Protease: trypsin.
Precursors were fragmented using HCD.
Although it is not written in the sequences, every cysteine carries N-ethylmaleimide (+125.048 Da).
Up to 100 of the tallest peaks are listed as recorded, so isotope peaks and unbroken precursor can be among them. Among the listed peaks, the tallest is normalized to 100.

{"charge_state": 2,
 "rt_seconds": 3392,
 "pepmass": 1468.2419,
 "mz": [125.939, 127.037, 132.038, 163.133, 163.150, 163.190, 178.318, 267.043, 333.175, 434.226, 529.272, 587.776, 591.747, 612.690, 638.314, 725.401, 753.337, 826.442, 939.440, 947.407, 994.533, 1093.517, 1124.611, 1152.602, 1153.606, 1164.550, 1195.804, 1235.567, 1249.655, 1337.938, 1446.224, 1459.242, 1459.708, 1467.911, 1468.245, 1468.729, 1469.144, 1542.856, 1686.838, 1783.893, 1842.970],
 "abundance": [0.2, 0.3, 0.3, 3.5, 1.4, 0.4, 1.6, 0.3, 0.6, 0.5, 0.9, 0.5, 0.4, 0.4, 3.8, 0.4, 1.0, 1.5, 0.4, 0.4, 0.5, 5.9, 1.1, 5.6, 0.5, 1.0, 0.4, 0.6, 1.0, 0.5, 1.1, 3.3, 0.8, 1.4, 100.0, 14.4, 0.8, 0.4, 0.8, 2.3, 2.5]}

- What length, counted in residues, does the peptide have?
  It contains 31 residues.

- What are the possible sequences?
  RSPSTPVTPASAPPPVGTAAPGSVDGFTGEK, probability 0.99

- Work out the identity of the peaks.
  y3 at 333.175, y4 at 434.226, b5 at 529.272, y6 at 638.314, b7 at 725.401, y7 at 753.337, b8 at 826.442, y9 at 939.440, b10 at 994.533, y11 at 1093.517, a12 at 1124.611, b12 at 1152.602, b12 isotope at 1153.606, y12 at 1164.550, b13 at 1249.655, precursor-H2O++ at 1459.242, precursor++ at 1468.245, y18 at 1686.838, y19 at 1783.893, b20 at 1842.970

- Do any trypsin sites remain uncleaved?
  Yes, 1: after R1.

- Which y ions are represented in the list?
  y3, y4, y6, y7, y9, y11, y12, y18 and y19.

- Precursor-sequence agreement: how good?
  That is an error of -1.0 ppm, since the calculated m/z is 1468.2434.